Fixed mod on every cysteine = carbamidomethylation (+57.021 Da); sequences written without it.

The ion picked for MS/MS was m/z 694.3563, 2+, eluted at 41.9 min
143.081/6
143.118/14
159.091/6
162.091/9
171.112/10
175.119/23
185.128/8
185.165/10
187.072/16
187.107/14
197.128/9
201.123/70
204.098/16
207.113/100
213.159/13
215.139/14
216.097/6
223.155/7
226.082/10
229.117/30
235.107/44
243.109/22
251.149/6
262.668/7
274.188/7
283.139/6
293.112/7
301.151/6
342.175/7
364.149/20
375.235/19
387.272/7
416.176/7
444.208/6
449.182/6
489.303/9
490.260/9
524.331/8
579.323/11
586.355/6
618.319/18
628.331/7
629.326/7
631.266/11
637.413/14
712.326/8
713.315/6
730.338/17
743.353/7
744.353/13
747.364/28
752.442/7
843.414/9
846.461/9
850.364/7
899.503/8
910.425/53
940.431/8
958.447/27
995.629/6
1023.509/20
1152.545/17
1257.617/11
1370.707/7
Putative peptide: DIVDGKDSQILAN, probability 70%
Assigned peaks:
204.098 y2
229.117 b2
628.331 b6
743.353 b7
958.447 b9
187.072 y2-NH3
940.431 b9-H2O
201.123 a2

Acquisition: Derived from Madurella mycetomatis. Sample details: strain: MM55; material: mycelia; treatment: iron limitation; time: 7 days; medium: iron-deplete yeast nitrogen base with glucose and glutamine, pH 6.5; extract: SDS lysate, FASP tryptic digest. The protease used was trypsin. Spectra from Q Exactive, fragmentation method HCD.